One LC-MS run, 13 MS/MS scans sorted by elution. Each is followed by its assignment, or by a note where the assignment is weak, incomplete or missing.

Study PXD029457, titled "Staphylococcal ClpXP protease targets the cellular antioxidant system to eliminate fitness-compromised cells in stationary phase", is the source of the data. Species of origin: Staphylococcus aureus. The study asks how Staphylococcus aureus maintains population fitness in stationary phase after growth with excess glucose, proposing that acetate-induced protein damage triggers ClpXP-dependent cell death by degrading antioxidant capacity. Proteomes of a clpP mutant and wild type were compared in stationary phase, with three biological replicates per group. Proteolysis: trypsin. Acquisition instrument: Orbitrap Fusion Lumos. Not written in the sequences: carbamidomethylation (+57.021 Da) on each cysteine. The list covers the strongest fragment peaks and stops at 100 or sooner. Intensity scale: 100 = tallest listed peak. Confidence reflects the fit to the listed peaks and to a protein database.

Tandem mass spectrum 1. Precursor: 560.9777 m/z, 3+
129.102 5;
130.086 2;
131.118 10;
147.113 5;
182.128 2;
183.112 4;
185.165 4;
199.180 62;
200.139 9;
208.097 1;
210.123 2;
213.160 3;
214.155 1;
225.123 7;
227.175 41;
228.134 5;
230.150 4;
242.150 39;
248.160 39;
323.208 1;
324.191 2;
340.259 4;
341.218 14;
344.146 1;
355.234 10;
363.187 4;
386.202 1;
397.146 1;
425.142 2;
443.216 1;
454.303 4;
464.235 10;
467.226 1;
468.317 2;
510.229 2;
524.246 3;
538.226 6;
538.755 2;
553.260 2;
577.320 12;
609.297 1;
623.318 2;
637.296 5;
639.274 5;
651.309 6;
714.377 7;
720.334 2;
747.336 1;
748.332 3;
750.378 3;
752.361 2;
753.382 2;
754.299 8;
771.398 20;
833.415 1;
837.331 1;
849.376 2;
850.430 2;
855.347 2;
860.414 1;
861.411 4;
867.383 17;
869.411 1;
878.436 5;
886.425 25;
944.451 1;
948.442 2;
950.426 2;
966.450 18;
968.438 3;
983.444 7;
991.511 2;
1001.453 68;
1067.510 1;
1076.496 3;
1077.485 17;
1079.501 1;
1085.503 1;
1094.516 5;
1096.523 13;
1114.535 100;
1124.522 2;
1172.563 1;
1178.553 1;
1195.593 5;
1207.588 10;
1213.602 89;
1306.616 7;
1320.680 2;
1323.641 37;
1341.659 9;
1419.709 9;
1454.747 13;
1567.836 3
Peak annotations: [(1114.535, "y10"), (1213.602, "y11"), (1001.453, "y9"), (199.180, "a2"), (227.175, "b2"), (248.160, "y2"), (242.150, "int(LQ)"), (1323.641, "y12-H2O"), (886.425, "y8"), (771.398, "y7"), (341.218, "int(LQV)"), (1454.747, "y13"), (1096.523, "y10-H2O"), (577.320, "y5"), (464.235, "y4"), (355.234, "int(LLQ)"), (1341.659, "y12"), (200.139, "int(QV-CO)"), (983.444, "y9-H2O"), (714.377, "y6"), (147.113, "y1"), (129.102, "y1-H2O"), (228.134, "int(QV)"), (1195.593, "y11-H2O"), (454.303, "int(LLQV)"), (185.165, "int(VL-CO)"), (230.150, "y2-H2O"), (340.259, "b3"), (363.187, "y3"), (213.160, "int(VL)"), (1567.836, "y14"), (130.086, "y1-NH3"), (425.142, "int(DDGH)"), (753.382, "y7-H2O"), (468.317, "b4"), (467.226, "int(HLTD)"), (214.155, "int(LQ-CO)"), (443.216, "int(VLDD)"), (386.202, "y7++"), (344.146, "int(LDD)")]
Best match: ILLQVLDDGHLTDTK (confident, 99%)
Mods: none; Molecular formula: C74H125N19O25; Calculated monoisotopic mass: 1679.9094 Da; Error: +1.1 ppm; Explained intensity: 77%; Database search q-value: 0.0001; Protein match: ATP-dependent Clp protease ATP-binding subunit ClpC (clpC, Q99W78); Residues: 629-643; Cleavage: one end was not made by the enzyme; Order not shown by the fragments: none

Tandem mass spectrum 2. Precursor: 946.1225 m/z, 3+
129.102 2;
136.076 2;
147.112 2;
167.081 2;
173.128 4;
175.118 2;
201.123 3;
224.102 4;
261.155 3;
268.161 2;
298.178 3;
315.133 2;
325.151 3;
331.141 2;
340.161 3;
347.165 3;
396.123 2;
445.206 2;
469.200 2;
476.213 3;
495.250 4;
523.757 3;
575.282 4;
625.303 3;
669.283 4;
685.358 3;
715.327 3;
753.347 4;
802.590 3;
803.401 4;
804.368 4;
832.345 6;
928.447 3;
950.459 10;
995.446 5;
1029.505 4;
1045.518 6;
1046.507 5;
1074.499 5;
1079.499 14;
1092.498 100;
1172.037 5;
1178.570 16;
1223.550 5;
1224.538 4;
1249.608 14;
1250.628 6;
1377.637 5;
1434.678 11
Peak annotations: [(1092.498, "y10"), (1045.518, "b12"), (1223.550, "y11"), (1074.499, "y10-H2O"), (995.446, "y9"), (753.347, "y6"), (804.368, "b9"), (173.128, "int(SL-CO)"), (495.250, "y4"), (340.161, "int(PGGQ)"), (261.155, "y2"), (298.178, "int(PSL)"), (201.123, "int(SL)"), (315.133, "int(GQE)"), (147.112, "y1"), (136.076, "imm(Y)"), (129.102, "y1-H2O")]
Best match: IGM[+15.9949]GVSGGEIGALTGPSLMPGGQEEAYNK (fairly confident, 85%)
Mods: oxidation on M3; Molecular formula: C120H194N32O43S2; Calculated monoisotopic mass: 2835.3419 Da; Error: +1.3 ppm; Explained intensity: 49%; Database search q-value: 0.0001; Protein match: 6-phosphogluconate dehydrogenase, decarboxylating (gnd, Q931R3); Residues: 122-150; Cleavage: one end was not made by the enzyme; Order not shown by the fragments: I1-E9, I10-A12, L13-L18, G21-Q23, A26-Y27

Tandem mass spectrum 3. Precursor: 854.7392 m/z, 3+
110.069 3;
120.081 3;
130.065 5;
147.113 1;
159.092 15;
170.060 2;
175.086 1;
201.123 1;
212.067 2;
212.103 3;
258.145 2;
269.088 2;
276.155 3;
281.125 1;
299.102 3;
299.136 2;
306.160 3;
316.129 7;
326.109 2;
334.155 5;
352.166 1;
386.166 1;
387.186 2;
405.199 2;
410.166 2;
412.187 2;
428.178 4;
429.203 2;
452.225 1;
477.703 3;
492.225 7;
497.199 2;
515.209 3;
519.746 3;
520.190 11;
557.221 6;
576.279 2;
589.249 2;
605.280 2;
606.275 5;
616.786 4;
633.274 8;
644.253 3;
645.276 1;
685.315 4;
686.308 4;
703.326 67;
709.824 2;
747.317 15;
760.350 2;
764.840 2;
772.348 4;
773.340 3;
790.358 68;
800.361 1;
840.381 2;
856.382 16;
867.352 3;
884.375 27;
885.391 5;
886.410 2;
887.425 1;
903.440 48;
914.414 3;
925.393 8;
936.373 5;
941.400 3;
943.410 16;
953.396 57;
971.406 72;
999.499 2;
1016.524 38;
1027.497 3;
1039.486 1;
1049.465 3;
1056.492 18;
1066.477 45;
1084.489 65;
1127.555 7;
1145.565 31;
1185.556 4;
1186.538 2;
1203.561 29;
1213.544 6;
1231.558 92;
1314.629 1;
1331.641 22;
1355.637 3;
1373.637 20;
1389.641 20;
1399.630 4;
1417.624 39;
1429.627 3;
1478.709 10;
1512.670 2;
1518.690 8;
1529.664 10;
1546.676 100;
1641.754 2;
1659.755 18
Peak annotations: [(1546.676, "b14"), (1231.558, "b12"), (971.406, "b10"), (790.358, "y7"), (703.326, "y6"), (1084.489, "b11"), (953.396, "b10-H2O"), (903.440, "y8"), (1066.477, "b11-H2O"), (1417.624, "b13"), (1016.524, "y9"), (1145.565, "y10"), (1203.561, "a12"), (884.375, "b9"), (1331.641, "y11"), (1389.641, "a13"), (1659.755, "b15"), (1056.492, "a11"), (943.410, "a10"), (856.382, "a9"), (747.317, "b8"), (159.092, "imm(W)"), (520.190, "b6"), (1529.664, "b14-NH3"), (1478.709, "y12"), (1518.690, "a14"), (633.274, "b7"), (492.225, "y4"), (1127.555, "y10-H2O"), (316.129, "int(WE)"), (557.221, "int(PNSEE)"), (1213.544, "b12-H2O"), (334.155, "int(FW)"), (606.275, "y5"), (1399.630, "b13-H2O"), (772.348, "y7-H2O"), (685.315, "y6-H2O"), (428.178, "int(PNSE)"), (120.081, "imm(F)"), (110.069, "imm(H)"), (306.160, "int(FW-CO)"), (276.155, "y2"), (212.103, "int(PN)"), (867.352, "b9-NH3"), (1641.754, "b15-H2O"), (258.145, "y2-H2O"), (269.088, "b3"), (299.136, "int(SPN)"), (387.186, "y3-H2O"), (764.840, "b14-H2O++"), (576.279, "int(LFWE)"), (886.410, "y8-NH3"), (212.067, "b2"), (999.499, "y9-NH3"), (326.109, "b4"), (405.199, "y3"), (589.249, "y5-NH3"), (605.280, "a7"), (386.166, "int(SPNS)"), (352.166, "y6++"), (147.113, "y1"), (201.123, "int(SL)"), (281.125, "int(SPN-H2O)"), (1314.629, "y11-NH3"), (452.225, "y8++")]
Best match: N[-17.0265]NGGGHLNHSLFWELLSPNSEEK (doubtful, 35%) / NN[-17.0265]GGGHLNHSLFWELLSPNSEEK (doubtful, 35%)
Localization is not certain.

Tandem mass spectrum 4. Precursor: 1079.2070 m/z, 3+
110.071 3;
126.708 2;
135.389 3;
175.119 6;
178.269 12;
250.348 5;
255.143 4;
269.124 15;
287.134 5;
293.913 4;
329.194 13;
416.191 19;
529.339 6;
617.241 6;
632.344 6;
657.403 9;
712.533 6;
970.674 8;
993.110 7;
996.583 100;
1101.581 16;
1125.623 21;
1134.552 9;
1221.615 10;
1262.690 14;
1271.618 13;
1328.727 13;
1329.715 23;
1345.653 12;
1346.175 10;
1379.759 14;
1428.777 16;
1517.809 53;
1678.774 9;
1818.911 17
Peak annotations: [(996.583, "y9"), (1517.809, "y14"), (1125.623, "y10"), (416.191, "b4-H2O"), (1818.911, "y17"), (269.124, "b3-H2O"), (1262.690, "y11"), (1271.618, "y24++"), (657.403, "y6"), (529.339, "y5"), (175.119, "y1"), (287.134, "b3"), (110.071, "imm(H)")]
Best match: NATFIFTHDSIAVGEDGPTHEPIEQLAGLR (fairly confident, 90%)
Mods: none; Molecular formula: C143H219N39O47; Calculated monoisotopic mass: 3234.5946 Da; Error: +1.4 ppm; Explained intensity: 58%; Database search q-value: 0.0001; Protein match: Transketolase (tkt, P66962); Residues: 453-482; Cleavage: one end was not made by the enzyme; Order not shown by the fragments: N1-T3, F4-F6, T7-V13, G14-D16, G17-T19, P22-E24, L26-L29

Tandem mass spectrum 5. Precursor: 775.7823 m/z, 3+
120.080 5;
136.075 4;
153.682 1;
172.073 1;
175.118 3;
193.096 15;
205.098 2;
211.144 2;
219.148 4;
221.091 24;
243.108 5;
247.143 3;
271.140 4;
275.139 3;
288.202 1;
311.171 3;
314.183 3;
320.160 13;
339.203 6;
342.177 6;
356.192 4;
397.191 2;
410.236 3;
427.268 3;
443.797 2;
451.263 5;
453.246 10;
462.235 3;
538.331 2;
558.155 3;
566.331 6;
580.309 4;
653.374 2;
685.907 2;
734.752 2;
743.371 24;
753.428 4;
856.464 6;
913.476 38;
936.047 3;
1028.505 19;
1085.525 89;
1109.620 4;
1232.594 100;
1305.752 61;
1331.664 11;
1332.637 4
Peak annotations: [(1305.752, "y12"), (342.177, "b4"), (271.140, "b3"), (753.428, "y6"), (1109.620, "y10"), (936.047, "y17++"), (314.183, "a4"), (653.374, "y12++")]
Best match: VGNALPLQNIPVGTVVHNIELK (fairly confident, 90%)
Mods: none; Molecular formula: C105H177N29O30; Calculated monoisotopic mass: 2324.3216 Da; Error: +1.5 ppm; Explained intensity: 17%; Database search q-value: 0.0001; Protein match: Large ribosomal subunit protein uL2 (rplB, P60431); Residues: 126-147; Order not shown by the fragments: V1-N3, P6-I10, P11-V12, G13-V16, H17-K22

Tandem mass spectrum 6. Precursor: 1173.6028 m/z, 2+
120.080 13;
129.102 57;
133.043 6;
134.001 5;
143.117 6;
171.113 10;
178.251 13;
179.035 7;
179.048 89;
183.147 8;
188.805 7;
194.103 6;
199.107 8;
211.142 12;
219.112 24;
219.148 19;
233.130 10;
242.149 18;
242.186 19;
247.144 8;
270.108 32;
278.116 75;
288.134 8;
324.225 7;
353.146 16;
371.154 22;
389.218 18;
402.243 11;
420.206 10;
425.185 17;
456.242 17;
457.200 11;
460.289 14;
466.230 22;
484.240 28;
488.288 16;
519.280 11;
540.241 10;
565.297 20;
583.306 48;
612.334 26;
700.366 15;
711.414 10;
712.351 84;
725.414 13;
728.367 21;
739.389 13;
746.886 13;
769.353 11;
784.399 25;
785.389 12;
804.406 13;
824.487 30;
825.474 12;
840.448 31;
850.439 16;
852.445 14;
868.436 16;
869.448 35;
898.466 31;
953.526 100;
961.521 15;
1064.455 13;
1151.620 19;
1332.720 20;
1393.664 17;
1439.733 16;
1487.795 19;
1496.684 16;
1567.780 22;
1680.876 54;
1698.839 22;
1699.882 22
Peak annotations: [(953.526, "b9"), (179.048, "y1"), (278.116, "y2"), (1680.876, "b17"), (583.306, "int(PGDTIV)"), (869.448, "b18++"), (270.108, "int(PGD)"), (824.487, "b8"), (484.240, "int(PGDTI)"), (612.334, "b6"), (784.399, "b16++"), (371.154, "int(PGDT)"), (1567.780, "b16"), (1151.620, "b11"), (242.186, "b2"), (242.149, "int(GLA)"), (389.218, "int(GLAF)"), (425.185, "y3"), (1393.664, "y14"), (961.521, "b20++"), (746.886, "b15-H2O++"), (725.414, "b7"), (120.080, "imm(F)"), (457.200, "int(PTSGN)"), (133.043, "imm(C(cam))")]
Best match: IKPGDTIVEPTSGNTGIGLAFVC (confident, 99%)
Mods: only the fixed ones; Molecular formula: C103H168N26O34S; Calculated monoisotopic mass: 2345.1937 Da; Error: -1.1 ppm; Explained intensity: 49%; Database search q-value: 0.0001; Protein match: Cysteine synthase (cysK, P63870); Residues: 63-85; Cleavage: one end was not made by the enzyme; Order not shown by the fragments: I1-K2, P3-T6, P10-T11, S12-G16, L19-A20

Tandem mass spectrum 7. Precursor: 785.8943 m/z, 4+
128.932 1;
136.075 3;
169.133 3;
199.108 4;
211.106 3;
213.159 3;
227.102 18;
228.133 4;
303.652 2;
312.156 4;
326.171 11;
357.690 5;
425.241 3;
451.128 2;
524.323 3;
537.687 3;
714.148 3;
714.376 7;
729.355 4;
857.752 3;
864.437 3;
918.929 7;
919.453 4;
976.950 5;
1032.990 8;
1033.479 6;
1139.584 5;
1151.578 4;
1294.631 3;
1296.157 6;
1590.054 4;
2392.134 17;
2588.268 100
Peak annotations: [(2588.268, "y23"), (227.102, "int(PE)"), (2392.134, "y21"), (326.171, "int(PEV)"), (1032.990, "y18++"), (714.376, "y6"), (918.929, "y16++"), (357.690, "y6++"), (228.133, "b2"), (312.156, "int(PVD)"), (199.108, "int(PE-CO)"), (864.437, "b8"), (1294.631, "y23++"), (211.106, "b2-NH3"), (425.241, "int(EVPV)"), (213.159, "int(LV)"), (136.075, "imm(Y)")]
Best match: INPEVPVDLVIDHSVQVDSYANPEALER with a sodium ion in place of a proton (+21.982 Da) (unlocalised) (tentative, 40%)

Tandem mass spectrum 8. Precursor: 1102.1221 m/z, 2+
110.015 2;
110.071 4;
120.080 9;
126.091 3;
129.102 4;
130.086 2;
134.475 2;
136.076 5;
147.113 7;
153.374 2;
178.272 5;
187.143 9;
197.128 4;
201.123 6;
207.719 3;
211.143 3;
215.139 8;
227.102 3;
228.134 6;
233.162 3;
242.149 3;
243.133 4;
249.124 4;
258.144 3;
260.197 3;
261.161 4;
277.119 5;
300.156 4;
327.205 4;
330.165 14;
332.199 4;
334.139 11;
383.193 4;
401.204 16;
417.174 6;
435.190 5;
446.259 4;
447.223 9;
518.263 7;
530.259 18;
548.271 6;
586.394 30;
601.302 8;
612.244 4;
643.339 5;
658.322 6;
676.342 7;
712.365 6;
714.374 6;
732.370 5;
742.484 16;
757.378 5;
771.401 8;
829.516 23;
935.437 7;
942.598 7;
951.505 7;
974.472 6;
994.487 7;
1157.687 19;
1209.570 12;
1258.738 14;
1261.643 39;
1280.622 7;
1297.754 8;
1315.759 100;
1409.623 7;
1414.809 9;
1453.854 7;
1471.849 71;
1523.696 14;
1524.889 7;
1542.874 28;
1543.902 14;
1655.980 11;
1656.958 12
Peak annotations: [(1315.759, "y14"), (1471.849, "y16"), (1261.643, "b14"), (586.394, "y5"), (1542.874, "y17"), (829.516, "y8"), (1157.687, "y12"), (530.259, "b5-H2O"), (401.204, "b4"), (742.484, "y7"), (330.165, "b3"), (1258.738, "y13"), (1655.980, "y18"), (334.139, "int(DAF)"), (120.080, "imm(F)"), (187.143, "a2"), (447.223, "int(IDAF)"), (215.139, "b2"), (1297.754, "y14-H2O"), (771.401, "b8-H2O"), (942.598, "y9"), (1524.889, "y17-H2O"), (147.113, "y1"), (228.134, "int(GK[+42.0106])"), (201.123, "int(LS)"), (548.271, "b5"), (643.339, "b6-H2O"), (261.161, "int(FL)"), (129.102, "y1-H2O"), (383.193, "b4-H2O"), (197.128, "b2-H2O"), (327.205, "int(VGK[+42.0106])"), (300.156, "int(IDA)"), (332.199, "int(AFL)"), (260.197, "y2"), (242.149, "int(LAG)"), (258.144, "int(VGT)"), (126.091, "imm(K(ac)-NH3)"), (130.086, "y1-NH3")]
Best match: TIDAFLAGVGTGGTLSGVGK[+42.0106]VLK (fairly confident, 90%)
Mods: acetylation on K20; Molecular formula: C99H167N25O31; Calculated monoisotopic mass: 2202.2260 Da; Error: +1.7 ppm; Explained intensity: 71%; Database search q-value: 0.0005; Protein match: Cysteine synthase (cysK, P63870); Residues: 171-193; Order not shown by the fragments: T1-I2, G8-V9, G12-T14, G17-V18, G19-V21

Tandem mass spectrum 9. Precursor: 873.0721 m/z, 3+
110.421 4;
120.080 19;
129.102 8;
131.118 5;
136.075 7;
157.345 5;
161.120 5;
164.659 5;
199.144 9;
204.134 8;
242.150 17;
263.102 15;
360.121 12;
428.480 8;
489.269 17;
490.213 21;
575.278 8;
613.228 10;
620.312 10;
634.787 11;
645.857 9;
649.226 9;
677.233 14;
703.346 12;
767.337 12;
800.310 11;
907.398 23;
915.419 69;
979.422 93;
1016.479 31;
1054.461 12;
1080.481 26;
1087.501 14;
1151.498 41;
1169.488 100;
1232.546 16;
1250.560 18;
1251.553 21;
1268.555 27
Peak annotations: [(1169.488, "b9"), (979.422, "y9"), (915.419, "y9-CH4SO"), (1151.498, "y11"), (1268.555, "b10"), (1080.481, "y10"), (907.398, "b7"), (490.213, "y9++"), (1251.553, "b10-NH3"), (120.080, "imm(F)"), (1250.560, "y12"), (489.269, "y5"), (242.150, "b2"), (1232.546, "y12-H2O"), (263.102, "int(FD)"), (1087.501, "y11-CH4SO"), (1054.461, "b8"), (703.346, "y7-CH4SO"), (767.337, "y7"), (360.121, "int(PDM[+15.9949])"), (620.312, "y6"), (199.144, "int(VV)"), (204.134, "y2"), (129.102, "y1-H2O")]
Best match: IQQGW[+31.9898]FDFDVVVATPDM[+15.9949]MGEVGK (leaning, 70%) / IQQGW[+31.9898]FDFDVVVATPDMM[+15.9949]GEVGK (doubtful, 15%)
Localization is not certain.
Protein match: Large ribosomal subunit protein uL1 (rplA, P66091); Residues: 104-126

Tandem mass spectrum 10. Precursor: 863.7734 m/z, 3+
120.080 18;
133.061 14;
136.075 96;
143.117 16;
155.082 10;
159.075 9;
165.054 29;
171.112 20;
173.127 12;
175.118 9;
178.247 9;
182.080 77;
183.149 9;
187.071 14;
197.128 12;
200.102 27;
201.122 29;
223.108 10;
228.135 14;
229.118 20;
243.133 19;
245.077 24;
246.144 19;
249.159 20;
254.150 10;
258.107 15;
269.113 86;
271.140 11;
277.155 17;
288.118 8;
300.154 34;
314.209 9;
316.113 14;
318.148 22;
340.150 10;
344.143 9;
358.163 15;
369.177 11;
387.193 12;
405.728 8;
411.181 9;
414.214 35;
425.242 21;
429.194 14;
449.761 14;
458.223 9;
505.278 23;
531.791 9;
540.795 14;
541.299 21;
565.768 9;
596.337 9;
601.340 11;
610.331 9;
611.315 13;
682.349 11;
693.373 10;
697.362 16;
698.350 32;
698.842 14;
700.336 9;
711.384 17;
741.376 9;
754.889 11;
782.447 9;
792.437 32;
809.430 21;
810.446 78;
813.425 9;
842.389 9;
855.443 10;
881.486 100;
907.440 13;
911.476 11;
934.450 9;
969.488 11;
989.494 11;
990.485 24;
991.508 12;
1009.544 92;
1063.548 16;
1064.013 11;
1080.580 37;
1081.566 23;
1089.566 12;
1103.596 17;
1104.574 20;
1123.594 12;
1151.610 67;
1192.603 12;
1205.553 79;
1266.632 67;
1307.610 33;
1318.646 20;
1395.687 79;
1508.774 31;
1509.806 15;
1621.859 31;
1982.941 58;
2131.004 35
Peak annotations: [(881.486, "b8"), (136.075, "imm(Y)"), (1009.544, "b9"), (269.113, "y2"), (1395.687, "b13"), (810.446, "b7"), (182.080, "y1"), (1151.610, "b11"), (1266.632, "b12"), (1080.580, "b10"), (414.214, "b3"), (300.154, "int(LEG)"), (698.350, "b13++"), (792.437, "b7-H2O"), (1621.859, "b15"), (1508.774, "b14"), (201.122, "int(VT)"), (200.102, "int(AQ)"), (245.077, "int(DE)"), (505.278, "b9++"), (171.112, "int(VA)"), (249.159, "a2"), (243.133, "int(EL)"), (711.384, "b6"), (277.155, "b2"), (143.117, "int(VA-CO)"), (1063.548, "b10-NH3"), (358.163, "int(DEL)"), (258.107, "int(AAD)"), (429.194, "int(ADEL)"), (540.795, "b10++"), (187.071, "int(AD)"), (316.113, "int(ADE)"), (173.127, "int(VT-CO)"), (197.128, "int(PV)"), (754.889, "b14++"), (271.140, "int(AQA)"), (340.150, "y3"), (693.373, "b6-H2O"), (159.075, "int(AS)"), (314.209, "int(LLS)"), (596.337, "int(PVTVAQ)"), (610.331, "b5"), (531.791, "b10-H2O++"), (405.728, "b7++"), (288.118, "int(EAS)")]
Best match: IYHPVTVAQAADELLSLEGIEASY (confident, 99%)
Mods: none; Molecular formula: C117H181N27O39; Calculated monoisotopic mass: 2588.3010 Da; Error: -1.0 ppm; Explained intensity: 61%; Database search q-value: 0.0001; Cleavage: one end was not made by the enzyme; Order not shown by the fragments: I1-Y2, P4-V5, S16-E21

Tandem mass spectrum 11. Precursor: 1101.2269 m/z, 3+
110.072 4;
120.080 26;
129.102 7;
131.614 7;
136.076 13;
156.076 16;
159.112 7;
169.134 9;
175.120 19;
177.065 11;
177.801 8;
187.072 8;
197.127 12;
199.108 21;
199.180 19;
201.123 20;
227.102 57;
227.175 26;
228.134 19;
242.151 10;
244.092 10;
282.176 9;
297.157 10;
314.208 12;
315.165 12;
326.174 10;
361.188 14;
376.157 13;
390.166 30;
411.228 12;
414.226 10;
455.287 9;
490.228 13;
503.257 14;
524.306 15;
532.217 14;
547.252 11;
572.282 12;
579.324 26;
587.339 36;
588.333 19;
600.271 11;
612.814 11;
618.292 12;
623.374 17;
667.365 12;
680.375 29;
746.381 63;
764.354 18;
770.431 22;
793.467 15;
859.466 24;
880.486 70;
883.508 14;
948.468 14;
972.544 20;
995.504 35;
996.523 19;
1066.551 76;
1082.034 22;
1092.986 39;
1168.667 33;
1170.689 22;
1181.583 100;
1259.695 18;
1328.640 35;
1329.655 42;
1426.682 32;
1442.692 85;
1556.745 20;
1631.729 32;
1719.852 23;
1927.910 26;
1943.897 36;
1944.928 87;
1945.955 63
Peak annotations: [(1181.583, "y11"), (1944.928, "y17"), (1442.692, "y13"), (1066.551, "y10"), (880.486, "y8"), (227.102, "int(PE)"), (1329.655, "y12 isotope"), (1328.640, "y12"), (995.504, "y9"), (390.166, "int(PEY)"), (680.375, "y6"), (1927.910, "y17-NH3"), (120.080, "imm(F)"), (227.175, "b2"), (579.324, "y5"), (770.431, "b7"), (199.108, "int(PE-CO)"), (201.123, "int(SL)"), (228.134, "int(IN)"), (199.180, "a2"), (175.120, "y1"), (623.374, "b6-H2O"), (793.467, "y7"), (524.306, "b5-H2O"), (361.188, "int(NFV)"), (883.508, "b8"), (490.228, "int(LNFD)"), (136.076, "imm(Y)"), (197.127, "int(VP)"), (326.174, "int(VPE)"), (455.287, "b4"), (169.134, "int(VP-CO)"), (187.072, "int(DA)")]
Best match: IIVESVEINNFVPEYLNFDADSLTGTFVR (confident, 99%)
Mods: none; Molecular formula: C151H229N35O48; Calculated monoisotopic mass: 3300.6554 Da; Error: +1.0 ppm; Explained intensity: 56%; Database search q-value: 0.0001; Protein match: Small ribosomal subunit protein uS4 (rpsD, P66562); Residues: 150-178; Cleavage: one end was not made by the enzyme; Order not shown by the fragments: V3-E4, S5-E7, N9-V12, P13-L16, G25-V28

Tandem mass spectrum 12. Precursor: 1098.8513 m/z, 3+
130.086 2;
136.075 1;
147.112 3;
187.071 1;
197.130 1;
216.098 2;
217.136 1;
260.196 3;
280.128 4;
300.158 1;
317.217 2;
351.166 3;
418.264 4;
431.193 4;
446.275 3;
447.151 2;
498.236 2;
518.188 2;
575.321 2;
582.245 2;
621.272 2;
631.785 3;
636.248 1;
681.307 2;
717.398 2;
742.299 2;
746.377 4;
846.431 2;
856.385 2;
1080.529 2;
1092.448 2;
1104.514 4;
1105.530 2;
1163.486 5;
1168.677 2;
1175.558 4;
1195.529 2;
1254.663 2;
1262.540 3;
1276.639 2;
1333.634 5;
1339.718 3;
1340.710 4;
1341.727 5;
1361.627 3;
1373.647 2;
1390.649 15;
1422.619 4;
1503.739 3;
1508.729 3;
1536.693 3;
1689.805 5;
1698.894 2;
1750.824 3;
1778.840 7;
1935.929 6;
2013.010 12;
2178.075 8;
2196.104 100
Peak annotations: [(1390.649, "y13"), (1163.486, "b10"), (1689.805, "y16"), (1333.634, "y12"), (1175.558, "y10"), (431.193, "int(MIGE)"), (1104.514, "y9"), (1262.540, "b11"), (1361.627, "b12"), (631.785, "b11++"), (147.112, "y1"), (1503.739, "y14"), (446.275, "y3"), (260.196, "y2"), (582.245, "b10++"), (1373.647, "y13-NH3"), (1092.448, "b9"), (575.321, "y4"), (130.086, "y1-NH3"), (681.307, "b12++"), (717.398, "y6"), (846.431, "y7"), (216.098, "int(GGT)"), (300.158, "int(IGE)")]
Best match: AFNEDDETK[+42.0106]AVVMIGEIGGTAEEEAAEWIK (tentative, 55%) / [+42.0106]-AFNEDDETKAVVMIGEIGGTAEEEAAEWIK (doubtful, 30%)
Localization is not certain.
Protein match: Succinate--CoA ligase [ADP-forming] subunit alpha (sucD, P66866); Residues: 194-223

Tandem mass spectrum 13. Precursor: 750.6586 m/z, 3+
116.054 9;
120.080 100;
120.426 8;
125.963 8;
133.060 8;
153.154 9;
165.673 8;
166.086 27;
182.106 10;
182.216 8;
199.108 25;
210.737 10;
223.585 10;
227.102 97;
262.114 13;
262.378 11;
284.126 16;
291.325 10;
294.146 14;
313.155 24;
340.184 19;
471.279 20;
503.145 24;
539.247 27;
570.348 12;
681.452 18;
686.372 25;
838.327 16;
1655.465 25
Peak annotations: [(120.080, "imm(F)"), (166.086, "y1"), (539.247, "y4"), (313.155, "y2"), (503.145, "b4-H2O"), (838.327, "b7"), (284.126, "int(GPE)")]
Best match: EM[+15.9949]EDLGFTDFNLGPEPEFF (tentative, 60%)